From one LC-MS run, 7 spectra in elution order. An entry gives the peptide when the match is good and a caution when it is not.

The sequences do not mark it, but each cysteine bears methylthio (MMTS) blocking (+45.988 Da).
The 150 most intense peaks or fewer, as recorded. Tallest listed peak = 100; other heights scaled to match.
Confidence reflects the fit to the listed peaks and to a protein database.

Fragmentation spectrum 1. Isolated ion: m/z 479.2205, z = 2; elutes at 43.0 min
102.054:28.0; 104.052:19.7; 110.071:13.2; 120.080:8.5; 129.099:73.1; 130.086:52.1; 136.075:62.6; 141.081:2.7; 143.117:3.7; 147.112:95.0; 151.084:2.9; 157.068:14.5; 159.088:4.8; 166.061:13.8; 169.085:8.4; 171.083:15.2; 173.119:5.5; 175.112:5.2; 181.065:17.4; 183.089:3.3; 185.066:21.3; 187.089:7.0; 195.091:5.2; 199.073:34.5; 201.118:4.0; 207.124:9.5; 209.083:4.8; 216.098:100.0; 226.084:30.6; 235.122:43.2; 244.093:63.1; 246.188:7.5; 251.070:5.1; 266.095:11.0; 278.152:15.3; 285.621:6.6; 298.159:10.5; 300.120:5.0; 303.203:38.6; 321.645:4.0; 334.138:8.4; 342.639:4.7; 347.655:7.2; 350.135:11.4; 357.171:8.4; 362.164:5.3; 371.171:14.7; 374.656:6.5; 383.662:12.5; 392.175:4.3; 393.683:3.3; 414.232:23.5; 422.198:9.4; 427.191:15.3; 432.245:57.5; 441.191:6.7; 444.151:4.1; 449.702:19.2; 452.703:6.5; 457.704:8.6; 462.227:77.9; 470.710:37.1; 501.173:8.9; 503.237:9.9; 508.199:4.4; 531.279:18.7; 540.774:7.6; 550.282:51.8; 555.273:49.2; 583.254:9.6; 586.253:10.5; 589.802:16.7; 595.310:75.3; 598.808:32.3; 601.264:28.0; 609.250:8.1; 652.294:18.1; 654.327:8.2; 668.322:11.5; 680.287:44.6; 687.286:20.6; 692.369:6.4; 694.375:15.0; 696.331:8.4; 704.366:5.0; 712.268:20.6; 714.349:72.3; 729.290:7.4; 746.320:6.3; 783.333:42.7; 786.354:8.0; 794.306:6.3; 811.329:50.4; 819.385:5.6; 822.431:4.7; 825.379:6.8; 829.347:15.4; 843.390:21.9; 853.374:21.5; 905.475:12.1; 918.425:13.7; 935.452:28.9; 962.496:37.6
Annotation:
- y1, 147.11
- y2, 278.15
- y5, 601.26
- y6, 714.35
- y7, 843.39
- y7(2+), 422.20
- b2, 244.09
- b4, 508.20
- b5, 609.25
- b6, 680.29
- b7, 811.33
- y1-17, 130.09
- y5-18, 583.25
- y6-18, 696.33
- y7-18, 825.38
- b2-18, 226.08
- b7-17, 794.31
- a2, 216.10
- a6, 652.29
- a7, 783.33
- precursor-17(2+), 470.71
- imm E, 102.05
- imm M, 104.05
Peptide: NEIETAMK, carrying a sodium ion in place of a proton (+21.982 Da) at an undetermined site (high)

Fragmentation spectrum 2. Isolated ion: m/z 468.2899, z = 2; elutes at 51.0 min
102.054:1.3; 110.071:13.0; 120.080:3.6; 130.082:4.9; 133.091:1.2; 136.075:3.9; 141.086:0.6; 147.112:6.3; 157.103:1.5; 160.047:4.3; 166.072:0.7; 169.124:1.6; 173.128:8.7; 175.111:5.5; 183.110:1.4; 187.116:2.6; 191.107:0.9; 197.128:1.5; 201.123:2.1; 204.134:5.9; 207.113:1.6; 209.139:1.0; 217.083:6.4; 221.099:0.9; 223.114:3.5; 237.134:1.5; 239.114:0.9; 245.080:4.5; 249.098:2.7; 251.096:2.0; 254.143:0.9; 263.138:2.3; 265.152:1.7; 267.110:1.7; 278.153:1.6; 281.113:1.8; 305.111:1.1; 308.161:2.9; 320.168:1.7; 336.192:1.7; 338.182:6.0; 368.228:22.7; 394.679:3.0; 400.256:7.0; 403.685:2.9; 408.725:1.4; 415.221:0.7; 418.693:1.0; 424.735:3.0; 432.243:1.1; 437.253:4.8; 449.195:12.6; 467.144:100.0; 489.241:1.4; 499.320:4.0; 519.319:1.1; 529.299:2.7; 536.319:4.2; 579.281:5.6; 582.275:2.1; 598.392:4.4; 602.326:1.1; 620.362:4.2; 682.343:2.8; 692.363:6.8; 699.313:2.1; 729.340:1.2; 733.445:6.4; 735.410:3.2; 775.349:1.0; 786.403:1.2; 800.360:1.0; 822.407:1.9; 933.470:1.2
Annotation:
- y1, 147.11
- y2, 204.13
- y4, 400.26
- y5, 499.32
- y6, 598.39
- y7(2+), 368.23
- b2, 201.12
- b3, 338.18
- b4, 437.25
- b5, 536.32
- b2-18, 183.11
- b3-18, 320.17
- a2, 173.13
- imm H, 110.07
Peptide: SLHVVPVGK (high)

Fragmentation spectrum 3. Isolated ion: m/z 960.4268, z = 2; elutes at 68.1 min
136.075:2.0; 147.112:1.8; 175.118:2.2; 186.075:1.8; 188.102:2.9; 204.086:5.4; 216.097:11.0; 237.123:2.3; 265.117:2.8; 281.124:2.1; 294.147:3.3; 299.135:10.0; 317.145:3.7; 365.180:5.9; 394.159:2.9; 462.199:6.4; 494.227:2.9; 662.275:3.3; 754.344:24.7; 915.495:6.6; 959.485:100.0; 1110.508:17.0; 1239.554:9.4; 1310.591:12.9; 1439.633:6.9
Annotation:
- y1, 147.11
- y2, 294.15
- y3, 365.18
- y4, 494.23
- y6, 754.34
- y10, 1110.51
- y11, 1239.55
- y12, 1310.59
- y13, 1439.63
- b2, 216.10
- b3, 317.15
- b3-18, 299.14
- b4-18, 462.20
- b6-18, 662.28
- a2, 188.10
- internal-TY-28, 237.12
- internal-TY, 265.12
- internal-TYE, 394.16
- imm Y, 136.08
Peptide: NTTYEAEGGELPYEAM[+15.9949]K via the M+1 peak (very high)

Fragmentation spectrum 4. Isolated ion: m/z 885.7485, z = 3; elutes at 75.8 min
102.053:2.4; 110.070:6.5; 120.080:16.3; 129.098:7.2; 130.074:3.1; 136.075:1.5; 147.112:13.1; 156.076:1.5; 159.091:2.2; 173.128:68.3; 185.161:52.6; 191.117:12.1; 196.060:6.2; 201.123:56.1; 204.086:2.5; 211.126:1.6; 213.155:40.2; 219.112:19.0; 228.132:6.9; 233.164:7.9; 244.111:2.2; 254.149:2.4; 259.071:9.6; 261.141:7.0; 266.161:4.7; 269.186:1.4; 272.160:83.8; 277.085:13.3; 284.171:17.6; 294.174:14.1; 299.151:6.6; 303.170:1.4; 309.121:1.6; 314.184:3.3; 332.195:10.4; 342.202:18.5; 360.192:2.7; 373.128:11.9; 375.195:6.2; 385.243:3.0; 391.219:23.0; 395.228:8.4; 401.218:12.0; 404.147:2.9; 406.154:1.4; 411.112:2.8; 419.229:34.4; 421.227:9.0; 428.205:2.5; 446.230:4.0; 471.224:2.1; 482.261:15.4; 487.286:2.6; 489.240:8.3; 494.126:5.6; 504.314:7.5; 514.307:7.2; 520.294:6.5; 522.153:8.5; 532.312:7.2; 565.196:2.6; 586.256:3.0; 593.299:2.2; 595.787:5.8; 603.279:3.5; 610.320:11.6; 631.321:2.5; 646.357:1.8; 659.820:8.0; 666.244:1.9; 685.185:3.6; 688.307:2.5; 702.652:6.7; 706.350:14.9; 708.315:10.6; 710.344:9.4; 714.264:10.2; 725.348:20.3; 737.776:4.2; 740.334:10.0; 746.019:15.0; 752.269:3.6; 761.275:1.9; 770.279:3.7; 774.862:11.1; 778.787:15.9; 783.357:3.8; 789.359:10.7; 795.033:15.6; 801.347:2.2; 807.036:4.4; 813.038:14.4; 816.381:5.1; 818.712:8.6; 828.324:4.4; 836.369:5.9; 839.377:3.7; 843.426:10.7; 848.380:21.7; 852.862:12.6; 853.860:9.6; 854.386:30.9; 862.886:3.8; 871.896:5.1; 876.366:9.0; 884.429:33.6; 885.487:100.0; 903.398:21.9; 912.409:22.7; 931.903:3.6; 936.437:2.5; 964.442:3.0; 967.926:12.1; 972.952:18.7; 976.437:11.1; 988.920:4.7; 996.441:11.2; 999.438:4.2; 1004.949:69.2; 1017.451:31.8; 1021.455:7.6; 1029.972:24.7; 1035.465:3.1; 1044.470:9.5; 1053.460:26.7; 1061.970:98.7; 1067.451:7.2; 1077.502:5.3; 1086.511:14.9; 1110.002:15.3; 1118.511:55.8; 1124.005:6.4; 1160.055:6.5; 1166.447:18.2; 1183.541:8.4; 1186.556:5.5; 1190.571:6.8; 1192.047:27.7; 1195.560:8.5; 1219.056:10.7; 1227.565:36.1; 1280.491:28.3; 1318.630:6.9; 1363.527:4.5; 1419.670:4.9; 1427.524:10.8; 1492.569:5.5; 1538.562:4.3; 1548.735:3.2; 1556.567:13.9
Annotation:
- y1, 147.11
- y2, 284.17
- y3, 421.23
- y4, 520.29
- y7, 843.43
- y10, 1190.57
- y10(2+), 595.79
- y12, 1318.63
- y12(2+), 659.82
- y13, 1419.67
- y13(2+), 710.34
- y14(2+), 774.86
- y15(2+), 848.38
- y16(2+), 912.41
- y17(2+), 976.44
- y18(2+), 1004.95
- y19(2+), 1061.97
- y20(2+), 1118.51
- y21(2+), 1192.05
- y21(3+), 795.03
- y22(2+), 1227.57
- y22(3+), 818.71
- b2, 201.12
- b3, 272.16
- b4, 419.23
- b5, 532.31
- b6, 646.36
- y2-18, 266.16
- y15-64(2+), 816.38
- y15-18(2+), 839.38
- y16-18(2+), 903.40
- y17-17(2+), 967.93
- y18-64(2+), 972.95
- y18-17(2+), 996.44
- y19-64(2+), 1029.97
- y19-17(2+), 1053.46
- y20-64(2+), 1086.51
- y20-17(2+), 1110.00
- y21-64(2+), 1160.06
- y21-17(2+), 1183.54
- y22-64(2+), 1195.56
- y22-17(2+), 1219.06
- b3-18, 254.15
- b4-18, 401.22
- b5-18, 514.31
- a2, 173.13
- a5, 504.31
- internal-AF-28, 191.12
- internal-AF, 219.11
- internal-LN, 228.13
- internal-M[+15.9949]E, 277.09
- internal-IAF, 332.20
- imm H, 110.07
- imm F, 120.08
Peptide: SIAFLNGQQM[+15.9949]ETGAFAEHGEVHHK via the M+1 peak (high)

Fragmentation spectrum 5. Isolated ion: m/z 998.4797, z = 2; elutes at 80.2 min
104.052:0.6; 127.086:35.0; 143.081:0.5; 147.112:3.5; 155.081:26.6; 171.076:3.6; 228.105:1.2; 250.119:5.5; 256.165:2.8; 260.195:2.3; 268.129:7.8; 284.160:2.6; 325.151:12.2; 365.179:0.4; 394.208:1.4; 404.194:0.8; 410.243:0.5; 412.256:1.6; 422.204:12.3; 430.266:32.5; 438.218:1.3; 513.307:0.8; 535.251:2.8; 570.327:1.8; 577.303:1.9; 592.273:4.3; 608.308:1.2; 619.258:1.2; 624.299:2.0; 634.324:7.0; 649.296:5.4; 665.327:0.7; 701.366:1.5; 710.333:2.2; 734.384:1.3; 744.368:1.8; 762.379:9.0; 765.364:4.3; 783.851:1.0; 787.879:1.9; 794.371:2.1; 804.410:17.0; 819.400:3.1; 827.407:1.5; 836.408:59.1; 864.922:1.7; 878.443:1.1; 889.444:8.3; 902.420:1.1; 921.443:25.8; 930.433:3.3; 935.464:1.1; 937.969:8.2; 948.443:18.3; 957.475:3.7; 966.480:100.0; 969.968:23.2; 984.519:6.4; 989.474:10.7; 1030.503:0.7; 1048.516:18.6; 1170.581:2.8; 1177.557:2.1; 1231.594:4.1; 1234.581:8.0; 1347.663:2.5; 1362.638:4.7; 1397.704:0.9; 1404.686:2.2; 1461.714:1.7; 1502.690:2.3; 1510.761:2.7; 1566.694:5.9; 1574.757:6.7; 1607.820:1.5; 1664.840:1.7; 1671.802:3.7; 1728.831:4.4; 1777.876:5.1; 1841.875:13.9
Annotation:
- y1, 147.11
- y2, 260.20
- y4, 430.27
- y5, 577.30
- y6, 634.32
- y7, 765.36
- y8, 878.44
- y9, 935.46
- y10, 1048.52
- y11, 1177.56
- y12, 1234.58
- y13, 1347.66
- y14, 1404.69
- y15, 1461.71
- y16, 1574.76
- y16(2+), 787.88
- y17, 1671.80
- y17(2+), 836.41
- y18, 1728.83
- y18(2+), 864.92
- y19, 1841.88
- y19(2+), 921.44
- y20(2+), 969.97
- b2, 155.08
- b3, 268.13
- b4, 325.15
- b5, 422.20
- b6, 535.25
- b7, 592.27
- b8, 649.30
- b9, 762.38
- b10, 819.40
- b11, 948.44
- b14, 1231.59
- b15, 1362.64
- b17, 1566.69
- y4-18, 412.26
- y6-64, 570.33
- y7-64, 701.37
- y10-64, 984.52
- y12-64, 1170.58
- y13-18(2+), 665.33
- y15-64, 1397.70
- y16-64, 1510.76
- y17-64, 1607.82
- y17-64(2+), 804.41
- y17-18(2+), 827.41
- y18-64, 1664.84
- y19-64, 1777.88
- y19-64(2+), 889.44
- y20-64(2+), 937.97
- b3-18, 250.12
- b5-18, 404.19
- b9-18, 744.37
- b11-18, 930.43
- b17-64, 1502.69
- a2, 127.09
- a5, 394.21
- a9, 734.38
- precursor-64(2+), 966.48
- precursor-18(2+), 989.47
- internal-P[+15.9949]G-28, 143.08
- internal-P[+15.9949]G, 171.08
- internal-P[+15.9949]GL, 284.16
- internal-PP[+15.9949]GP, 365.18
- internal-P[+15.9949]GLMGM[+15.9949], 619.26
- imm M, 104.05
Peptide: GPP[+15.9949]GPP[+15.9949]GGLGEP[+15.9949]GLMGM[+15.9949]P[+15.9949]GLK (moderate)

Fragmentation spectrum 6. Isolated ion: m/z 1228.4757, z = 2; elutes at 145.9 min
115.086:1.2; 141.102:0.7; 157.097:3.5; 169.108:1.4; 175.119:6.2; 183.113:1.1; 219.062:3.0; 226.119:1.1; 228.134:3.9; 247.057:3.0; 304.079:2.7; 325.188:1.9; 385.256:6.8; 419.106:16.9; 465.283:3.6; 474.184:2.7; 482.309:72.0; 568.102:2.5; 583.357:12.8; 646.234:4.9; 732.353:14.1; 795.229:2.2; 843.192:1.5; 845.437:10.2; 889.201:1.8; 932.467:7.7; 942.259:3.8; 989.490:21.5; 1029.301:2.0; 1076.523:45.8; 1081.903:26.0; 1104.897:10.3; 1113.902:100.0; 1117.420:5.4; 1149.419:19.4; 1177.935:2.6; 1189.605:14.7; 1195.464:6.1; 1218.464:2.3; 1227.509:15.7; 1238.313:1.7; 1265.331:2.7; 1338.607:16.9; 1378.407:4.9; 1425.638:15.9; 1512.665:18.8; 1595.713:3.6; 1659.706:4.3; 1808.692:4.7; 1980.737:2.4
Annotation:
- y1, 175.12
- y3, 385.26
- y4, 482.31
- y5, 583.36
- y6, 732.35
- y7, 845.44
- y8, 932.47
- y9, 989.49
- y10, 1076.52
- y11, 1189.61
- y12, 1338.61
- y13, 1425.64
- y14, 1512.67
- y15, 1659.71
- y16, 1808.69
- y18, 1980.74
- y20(2+), 1113.90
- y21(2+), 1149.42
- y22(2+), 1177.94
- b2, 157.10
- b3, 228.13
- b4, 325.19
- b5, 474.18
- b7, 646.23
- b8, 795.23
- b9, 942.26
- b10, 1029.30
- b12, 1265.33
- b13, 1378.41
- y4-17, 465.28
- y15-64, 1595.71
- y20-64(2+), 1081.90
- y20-18(2+), 1104.90
- y21-64(2+), 1117.42
- precursor-64(2+), 1195.46
- precursor-18(2+), 1218.46
- internal-PC-28, 219.06
- internal-GAP, 226.12
- internal-PC, 247.06
- internal-PCG, 304.08
- internal-PCGD, 419.11
- internal-PCGDC, 568.10
Peptide: VGAPCGDCM[+15.9949]SSCISGSLCTPPLR via the M+2 peak (high)

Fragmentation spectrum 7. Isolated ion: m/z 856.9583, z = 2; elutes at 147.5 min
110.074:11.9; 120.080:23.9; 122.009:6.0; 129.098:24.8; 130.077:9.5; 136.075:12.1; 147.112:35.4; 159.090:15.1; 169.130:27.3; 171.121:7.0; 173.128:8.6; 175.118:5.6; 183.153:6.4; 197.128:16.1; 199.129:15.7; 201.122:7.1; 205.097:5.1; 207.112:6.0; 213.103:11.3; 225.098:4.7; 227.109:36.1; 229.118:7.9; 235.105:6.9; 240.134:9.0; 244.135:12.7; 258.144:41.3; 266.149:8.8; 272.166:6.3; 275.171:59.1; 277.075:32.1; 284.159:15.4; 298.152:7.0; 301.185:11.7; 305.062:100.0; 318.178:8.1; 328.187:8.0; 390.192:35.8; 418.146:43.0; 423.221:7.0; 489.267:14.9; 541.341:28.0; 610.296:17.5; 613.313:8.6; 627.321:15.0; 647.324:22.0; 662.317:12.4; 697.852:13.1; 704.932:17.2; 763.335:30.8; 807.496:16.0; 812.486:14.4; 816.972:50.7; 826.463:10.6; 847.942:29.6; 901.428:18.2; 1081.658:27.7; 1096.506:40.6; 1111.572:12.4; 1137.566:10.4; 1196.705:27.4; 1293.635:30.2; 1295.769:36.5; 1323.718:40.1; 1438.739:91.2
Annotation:
- y1, 147.11
- y2, 275.17
- y3, 390.19
- y4, 489.27
- y7, 812.49
- y9, 1081.66
- y9(2+), 541.34
- y10, 1196.71
- y11, 1295.77
- y12(2+), 704.93
- b2, 305.06
- b3, 418.15
- b7, 901.43
- b9, 1111.57
- b11, 1323.72
- b12, 1438.74
- y2-17, 258.14
- precursor-18(2+), 847.94
- internal-DI-28, 201.12
- internal-DI, 229.12
- internal-IVD, 328.19
Peptide: [+26.0157]-CEIVDIRPLLVDQK (high)

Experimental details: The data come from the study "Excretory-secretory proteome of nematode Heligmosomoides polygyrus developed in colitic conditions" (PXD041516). The material is from Heligmosomoides polygyrus bakeri. Sample details: material: excretory-secretory products; time: L4 stage (6 days post infection). Digestion enzyme: trypsin. The mass spectrometer was LTQ Orbitrap Elite.